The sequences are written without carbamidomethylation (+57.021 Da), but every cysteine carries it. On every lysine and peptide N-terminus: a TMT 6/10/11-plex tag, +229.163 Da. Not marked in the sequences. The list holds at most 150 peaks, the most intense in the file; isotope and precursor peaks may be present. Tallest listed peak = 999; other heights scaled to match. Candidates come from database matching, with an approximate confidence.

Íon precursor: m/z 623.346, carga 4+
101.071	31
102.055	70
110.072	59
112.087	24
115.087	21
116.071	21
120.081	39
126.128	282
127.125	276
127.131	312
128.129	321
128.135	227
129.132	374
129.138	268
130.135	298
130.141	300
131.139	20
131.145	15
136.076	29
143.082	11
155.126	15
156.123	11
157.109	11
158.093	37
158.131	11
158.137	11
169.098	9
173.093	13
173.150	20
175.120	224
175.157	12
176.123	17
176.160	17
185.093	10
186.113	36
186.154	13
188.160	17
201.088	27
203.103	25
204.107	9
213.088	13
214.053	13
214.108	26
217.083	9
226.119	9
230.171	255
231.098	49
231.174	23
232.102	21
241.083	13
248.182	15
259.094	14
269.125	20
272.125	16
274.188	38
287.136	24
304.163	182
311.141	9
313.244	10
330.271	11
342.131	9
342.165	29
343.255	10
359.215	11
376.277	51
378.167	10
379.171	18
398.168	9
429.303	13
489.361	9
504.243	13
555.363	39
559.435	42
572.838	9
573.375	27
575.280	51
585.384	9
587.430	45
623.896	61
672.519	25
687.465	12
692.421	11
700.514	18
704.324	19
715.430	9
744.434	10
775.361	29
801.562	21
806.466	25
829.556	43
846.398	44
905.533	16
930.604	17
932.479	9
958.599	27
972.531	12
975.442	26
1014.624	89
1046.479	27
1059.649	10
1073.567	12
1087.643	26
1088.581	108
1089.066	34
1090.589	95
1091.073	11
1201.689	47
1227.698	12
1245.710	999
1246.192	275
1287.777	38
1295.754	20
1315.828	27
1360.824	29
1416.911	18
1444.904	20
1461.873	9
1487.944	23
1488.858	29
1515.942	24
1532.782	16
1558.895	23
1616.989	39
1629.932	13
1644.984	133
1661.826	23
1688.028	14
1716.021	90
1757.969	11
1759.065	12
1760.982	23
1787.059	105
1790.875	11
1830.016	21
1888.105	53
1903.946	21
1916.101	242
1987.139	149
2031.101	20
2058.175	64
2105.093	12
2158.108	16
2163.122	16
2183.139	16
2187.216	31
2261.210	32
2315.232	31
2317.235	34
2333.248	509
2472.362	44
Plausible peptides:
1. KLEEEKAEAAEAAEER (prob. 0.99)
Modifications: only the fixed ones
Formula: C98[13C]12H183N24[15N]3O37
Bond coverage: 15 of 15
Taxon: Homo sapiens
Peak assignments: {"129.132": "reporter ion", "128.129": "reporter ion", "127.131": "reporter ion", "130.141": "reporter ion", "130.135": "reporter ion", "126.128": "reporter ion", "127.125": "reporter ion", "129.138": "reporter ion", "230.171": "cleaved tag", "1916.101": "b11", "128.135": "reporter ion", "175.120": "y1", "304.163": "y2", "1987.139": "b12", "1644.984": "b8", "1787.059": "b10", "1716.021": "b9", "102.055": "imm. E", "2058.175": "b13", "1888.105": "a11", "575.280": "y5", "587.430": "b1", "846.398": "y8", "829.556": "b3", "559.435": "a1", "1616.989": "a8", "158.093": "y1-NH3", "2187.216": "b14", "775.361": "y7", "958.599": "b4", "1046.479": "y10", "1087.643": "b5", "975.442": "y9", "672.519": "a2", "112.087": "imm. R-NH3", "287.136": "y2-NH3", "1515.942": "b7", "231.174": "cleaved tag isotope", "1661.826": "y13", "1487.944": "a7", "801.562": "a3", "1903.946": "y15", "131.139": "reporter ion", "1444.904": "b6", "704.324": "y6", "700.514": "b2", "1416.911": "a6", "176.123": "y1 isotope", "930.604": "a4", "1532.782": "y12", "272.125": "internal AEA", "131.145": "reporter ion", "1688.028": "a9", "504.243": "y4", "1759.065": "a10", "1790.875": "y14", "157.109": "y1-H2O", "1059.649": "a5"}

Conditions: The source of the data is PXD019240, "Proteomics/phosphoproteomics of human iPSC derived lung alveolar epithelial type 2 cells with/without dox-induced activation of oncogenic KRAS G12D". The sample analysed here came from Homo sapiens. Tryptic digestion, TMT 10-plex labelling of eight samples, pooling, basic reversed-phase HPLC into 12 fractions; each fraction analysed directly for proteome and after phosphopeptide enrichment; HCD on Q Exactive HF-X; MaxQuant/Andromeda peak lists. Recorded for this sample: strain: iPSC line with NKX2-1 GFP and SFTPC tdTomato reporters; material: iPSC-derived alveolar epithelial type 2 cells; genotype: doxycycline-inducible KRAS G12D in AAVS1; extract: whole proteome; tmt mix: doxycycline vs vehicle. The digest was prepared with trypsin. Instrument: Q Exactive HF-X. Charge deconvolution was applied to those fragments whose charge was readable.